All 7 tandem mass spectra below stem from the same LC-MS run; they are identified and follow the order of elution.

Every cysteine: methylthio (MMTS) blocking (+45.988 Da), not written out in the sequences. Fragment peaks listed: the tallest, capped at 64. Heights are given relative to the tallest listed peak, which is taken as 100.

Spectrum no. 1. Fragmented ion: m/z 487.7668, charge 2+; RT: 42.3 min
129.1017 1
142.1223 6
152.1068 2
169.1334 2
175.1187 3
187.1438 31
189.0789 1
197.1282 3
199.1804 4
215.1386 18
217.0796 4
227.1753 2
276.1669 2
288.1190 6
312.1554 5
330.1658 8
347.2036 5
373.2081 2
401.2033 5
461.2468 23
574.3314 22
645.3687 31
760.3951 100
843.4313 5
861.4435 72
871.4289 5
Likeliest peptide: ITDALNATR (99%)
Calculated monoisotopic mass: 973.5193 Da | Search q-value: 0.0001 | Measured neutral mass: 973.519 Da | Residues whose order the peaks leave open: none
Peak labels:
y7+ 760.3951
y8+ 861.4435
y6+ 645.3687
a2+ 187.1438
y4+ 461.2468
y5+ 574.3314
b2+ 215.1386
b3+ 330.1658
internal-TDA 288.1190
y8-H2O+ 843.4313
b4+ 401.2033
b3-H2O+ 312.1554
y3+ 347.2036
y1+ 175.1187
b2-H2O+ 197.1282
y2+ 276.1669
a4+ 373.2081

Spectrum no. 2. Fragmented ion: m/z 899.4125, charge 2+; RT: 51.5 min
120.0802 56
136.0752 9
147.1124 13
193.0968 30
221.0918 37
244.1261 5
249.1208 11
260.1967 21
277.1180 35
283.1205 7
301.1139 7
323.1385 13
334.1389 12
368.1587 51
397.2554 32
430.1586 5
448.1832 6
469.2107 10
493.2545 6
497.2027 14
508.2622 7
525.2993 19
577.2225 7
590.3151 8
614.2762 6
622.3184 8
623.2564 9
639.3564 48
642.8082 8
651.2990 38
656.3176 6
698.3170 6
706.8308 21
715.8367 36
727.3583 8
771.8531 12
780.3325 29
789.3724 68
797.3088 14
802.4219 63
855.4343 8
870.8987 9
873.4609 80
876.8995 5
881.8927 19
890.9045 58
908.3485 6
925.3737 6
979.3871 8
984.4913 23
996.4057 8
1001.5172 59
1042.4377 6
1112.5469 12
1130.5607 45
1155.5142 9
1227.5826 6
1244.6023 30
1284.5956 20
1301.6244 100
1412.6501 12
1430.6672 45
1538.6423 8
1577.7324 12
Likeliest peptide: GYFEGNEQAYNQHIK (99%)
Calculated monoisotopic mass: 1796.8118 Da | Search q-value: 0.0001 | From protein: RNA helicase (POCTA_138.1.T0130211, A0A8S1SRF8) | Position in protein: 1442-1456 | Measured neutral mass: 1796.810 Da | Residues whose order the peaks leave open: N11-Q12
Peak labels:
y11+ 1301.6244
y7+ 873.4609
y13++ 789.3724
y6+ 802.4219
y8+ 1001.5172
precursor-NH3++ 890.9045
immonium F 120.0802
b3+ 368.1587
y5+ 639.3564
y12+ 1430.6672
y9+ 1130.5607
b2+ 221.0918
y12++ 715.8367
internal-FE 277.1180
y3+ 397.2554
a2+ 193.0968
y10+ 1244.6023
y8-NH3+ 984.4913
y2+ 260.1967
y12-H2O++ 706.8308
y11-NH3+ 1284.5956
b7+ 797.3088
b4+ 497.2027
y1+ 147.1124
y9-H2O+ 1112.5469
y12-H2O+ 1412.6501
internal-FEG 334.1389
y13+ 1577.7324
a4+ 469.2107
immonium Y 136.0752
y14++ 870.8987
b13+ 1538.6423
b9-NH3+ 979.3871
b9+ 996.4057
y11-NH3++ 642.8082
internal-EGN 301.1139
b8-NH3+ 908.3485
internal-FEGN 448.1832
y10-NH3+ 1227.5826
b8+ 925.3737
internal-NQHI 493.2545
internal-EGNE 430.1586

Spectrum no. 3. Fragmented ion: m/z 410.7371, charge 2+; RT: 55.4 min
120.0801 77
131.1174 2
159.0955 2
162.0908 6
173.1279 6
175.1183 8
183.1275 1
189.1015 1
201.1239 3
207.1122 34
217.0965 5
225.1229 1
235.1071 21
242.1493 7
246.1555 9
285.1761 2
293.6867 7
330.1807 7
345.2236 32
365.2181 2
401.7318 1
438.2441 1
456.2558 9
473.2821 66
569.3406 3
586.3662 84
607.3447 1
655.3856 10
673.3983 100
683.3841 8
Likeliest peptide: FSLQVAR (99%)
Calculated monoisotopic mass: 819.4603 Da | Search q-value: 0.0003 | Measured neutral mass: 819.460 Da | Residues whose order the peaks leave open: none
Peak labels:
y6+ 673.3983
y5+ 586.3662
immonium F 120.0801
y4+ 473.2821
a2+ 207.1122
y3+ 345.2236
b2+ 235.1071
y6-H2O+ 655.3856
y4-NH3+ 456.2558
y2+ 246.1555
y1+ 175.1183
b3-H2O+ 330.1807
y5++ 293.6867
internal-LQ 242.1493
internal-SL-CO 173.1279
b2-H2O+ 217.0965
internal-SL 201.1239
y5-NH3+ 569.3406
y5-NH3++ 285.1761
precursor-H2O++ 401.7318

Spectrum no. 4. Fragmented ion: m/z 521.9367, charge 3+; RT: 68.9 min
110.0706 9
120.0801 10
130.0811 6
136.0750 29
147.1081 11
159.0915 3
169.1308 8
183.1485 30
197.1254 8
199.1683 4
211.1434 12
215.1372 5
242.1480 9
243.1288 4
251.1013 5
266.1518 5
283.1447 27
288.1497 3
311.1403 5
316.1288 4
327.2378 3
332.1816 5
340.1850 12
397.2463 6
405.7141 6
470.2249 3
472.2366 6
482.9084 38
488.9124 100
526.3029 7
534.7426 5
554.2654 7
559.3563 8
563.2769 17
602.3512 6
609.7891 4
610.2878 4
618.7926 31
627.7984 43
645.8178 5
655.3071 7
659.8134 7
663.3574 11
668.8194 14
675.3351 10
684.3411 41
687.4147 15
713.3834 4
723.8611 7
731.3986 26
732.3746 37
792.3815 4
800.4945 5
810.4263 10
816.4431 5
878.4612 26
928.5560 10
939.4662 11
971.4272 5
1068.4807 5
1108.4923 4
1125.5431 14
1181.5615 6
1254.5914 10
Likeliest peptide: VPIEWEFHEIHK (99%)
Calculated monoisotopic mass: 1562.7882 Da | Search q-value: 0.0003 | Measured neutral mass: 1562.788 Da | Residues whose order the peaks leave open: E9-K12
Peak labels:
y11+++ 488.9124
y9++ 627.7984
y10++ 684.3411
y9-H2O++ 618.7926
y8++ 563.2769
y8+ 1125.5431
internal-PIE 340.1850
y7+ 939.4662
y5+ 663.3574
y9+ 1254.5914
y10-H2O++ 675.3351
immonium F 120.0801
y6+ 810.4263
immonium H 110.0706
a2+ 169.1308
b2+ 197.1254
y4+ 526.3029
y11-H2O++ 723.8611
internal-PIEWE 655.3071
y8-H2O++ 554.2654
y6++ 405.7141
y5++ 332.1816
immonium W 159.0915

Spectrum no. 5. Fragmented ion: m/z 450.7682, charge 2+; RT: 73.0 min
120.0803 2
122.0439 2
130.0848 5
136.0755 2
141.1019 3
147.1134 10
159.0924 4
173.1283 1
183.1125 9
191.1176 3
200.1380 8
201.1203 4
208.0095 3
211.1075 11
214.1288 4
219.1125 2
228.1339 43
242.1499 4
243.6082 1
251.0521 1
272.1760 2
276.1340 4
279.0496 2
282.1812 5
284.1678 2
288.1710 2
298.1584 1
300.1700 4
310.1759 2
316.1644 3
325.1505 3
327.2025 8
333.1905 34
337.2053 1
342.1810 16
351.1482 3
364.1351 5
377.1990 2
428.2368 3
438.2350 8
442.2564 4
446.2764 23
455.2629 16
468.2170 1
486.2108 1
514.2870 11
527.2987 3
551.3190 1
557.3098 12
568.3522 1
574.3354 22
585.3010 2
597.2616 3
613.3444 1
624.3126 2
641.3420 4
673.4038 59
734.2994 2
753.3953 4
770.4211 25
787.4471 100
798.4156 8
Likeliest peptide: INVQLWK (99%)
Calculated monoisotopic mass: 899.5229 Da | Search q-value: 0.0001 | Measured neutral mass: 899.522 Da | Residues whose order the peaks leave open: none
Peak labels:
y6+ 787.4471
y5+ 673.4038
b2+ 228.1339
y2+ 333.1905
y6-NH3+ 770.4211
y3+ 446.2764
y4+ 574.3354
b4+ 455.2629
y4-NH3+ 557.3098
b2-NH3+ 211.1075
y1+ 147.1134
b4-NH3+ 438.2350
b3+ 327.2025
a2+ 200.1380
y1-NH3+ 130.0848
internal-LW 300.1700
immonium W 159.0924
precursor-NH3++ 442.2564
internal-QL 242.1499
y2-NH3+ 316.1644
internal-VQLW 527.2987
internal-LW-CO 272.1760
b3-NH3+ 310.1759
y5++ 337.2053
b5-NH3+ 551.3190

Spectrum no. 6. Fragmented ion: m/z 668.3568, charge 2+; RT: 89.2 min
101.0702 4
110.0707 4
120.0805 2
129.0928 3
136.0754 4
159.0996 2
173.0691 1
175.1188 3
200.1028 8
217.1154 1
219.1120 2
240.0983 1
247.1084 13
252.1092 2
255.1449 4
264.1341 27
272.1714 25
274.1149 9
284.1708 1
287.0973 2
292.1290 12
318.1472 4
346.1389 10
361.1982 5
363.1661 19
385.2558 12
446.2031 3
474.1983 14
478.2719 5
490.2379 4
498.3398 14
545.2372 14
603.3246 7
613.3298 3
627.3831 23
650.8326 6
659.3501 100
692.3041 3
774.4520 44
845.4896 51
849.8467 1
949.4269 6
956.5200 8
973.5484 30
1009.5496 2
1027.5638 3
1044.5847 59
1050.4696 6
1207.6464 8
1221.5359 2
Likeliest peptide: QYAQAFEIIPR (99%)
Calculated monoisotopic mass: 1334.6983 Da | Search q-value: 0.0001 | Measured neutral mass: 1334.699 Da | Residues whose order the peaks leave open: none
Peak labels:
precursor-H2O++ 659.3501
y9+ 1044.5847
y7+ 845.4896
y6+ 774.4520
y8+ 973.5484
a2+ 264.1341
y2+ 272.1714
y5+ 627.3831
b3+ 363.1661
y4+ 498.3398
b5-NH3+ 545.2372
b4-NH3+ 474.1983
y3+ 385.2558
b2+ 292.1290
b3-NH3+ 346.1389
y8-NH3+ 956.5200
internal-AQ 200.1028
y10+ 1207.6464
y8-H2O++ 478.2719
a1+ 101.0702
y2-NH3+ 255.1449
immonium Y 136.0754
y1+ 175.1188
y9-NH3+ 1027.5638
b6-NH3+ 692.3041
internal-AF 219.1120
immonium F 120.0805

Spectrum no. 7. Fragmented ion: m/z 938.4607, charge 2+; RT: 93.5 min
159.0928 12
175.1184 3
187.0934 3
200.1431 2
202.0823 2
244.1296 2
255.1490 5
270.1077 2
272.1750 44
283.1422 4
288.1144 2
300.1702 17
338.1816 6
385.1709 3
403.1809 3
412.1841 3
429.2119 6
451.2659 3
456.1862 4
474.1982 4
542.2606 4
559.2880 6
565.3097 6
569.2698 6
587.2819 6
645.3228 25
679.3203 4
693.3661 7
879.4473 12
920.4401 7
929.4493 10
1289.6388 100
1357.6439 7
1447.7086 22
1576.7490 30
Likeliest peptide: WIEGTPANQWQNLYR (99%)
Calculated monoisotopic mass: 1874.9064 Da | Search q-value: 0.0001 | Measured neutral mass: 1874.907 Da | Residues whose order the peaks leave open: W1-I2, G4-T5, P6-Q9
Peak labels:
y10+ 1289.6388
a2+ 272.1750
y13+ 1576.7490
y10++ 645.3228
y12+ 1447.7086
b2+ 300.1702
immonium W 159.0928
y6+ 879.4473
precursor-H2O++ 929.4493
y5+ 693.3661
b5-H2O+ 569.2698
y4+ 565.3097
b5+ 587.2819
a5+ 559.2880
b3+ 429.2119
y2+ 338.1816
internal-PAN 283.1422
y1+ 175.1184
y3+ 451.2659
internal-EGTP 385.1709

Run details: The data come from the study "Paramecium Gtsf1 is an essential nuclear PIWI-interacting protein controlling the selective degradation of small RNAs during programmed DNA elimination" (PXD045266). Sample source (organism): Paramecium triaurelia. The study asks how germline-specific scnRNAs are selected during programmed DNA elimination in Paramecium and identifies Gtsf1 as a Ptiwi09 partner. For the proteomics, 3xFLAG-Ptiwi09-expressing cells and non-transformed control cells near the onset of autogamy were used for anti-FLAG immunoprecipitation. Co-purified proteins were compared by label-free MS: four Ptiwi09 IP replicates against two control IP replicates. The sample: strain: 51; material: whole cells; time: about 1.5 h before onset of autogamy; extract: anti-FLAG immunoprecipitation. Digested with trypsin. The instrument used was LTQ Orbitrap Elite.